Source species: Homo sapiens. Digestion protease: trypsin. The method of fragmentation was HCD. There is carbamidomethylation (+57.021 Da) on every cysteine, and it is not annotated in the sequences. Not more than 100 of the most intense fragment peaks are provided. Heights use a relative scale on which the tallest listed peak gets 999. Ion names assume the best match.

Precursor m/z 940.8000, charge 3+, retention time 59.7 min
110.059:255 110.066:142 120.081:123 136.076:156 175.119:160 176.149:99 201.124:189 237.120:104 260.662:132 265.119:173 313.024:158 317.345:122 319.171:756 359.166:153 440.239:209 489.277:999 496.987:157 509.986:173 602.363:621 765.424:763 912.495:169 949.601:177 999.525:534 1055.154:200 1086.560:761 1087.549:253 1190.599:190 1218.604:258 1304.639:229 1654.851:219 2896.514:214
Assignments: 175.119 (y(1)), 319.171 (y(3)), 489.277 (y(5)), 602.363 (y(6)), 765.424 (y(7)), 912.495 (y(8)), 999.525 (y(9)), 1086.560 (y(10)), 265.119 (b(2)), 1304.639 (b(12)), 237.120 (a(2)), 201.124 (internal TV), 120.081 (imm(F)), 136.076 (imm(Y))
Candidate peptides:
1. YTVLFSHGNAVDLGQMSSFYIGLGSR as its M+1 isotope 90%
Modified residues: none
Theoretical neutral mass: 2818.3748 Da
Matched intensity: 65%
Protein: Alpha/beta hydrolase domain-containing protein 17A (ABHD17A, Q96GS6)
Protein's organism: Homo sapiens
Observed mass: 2819.378 Da (M+1 peak)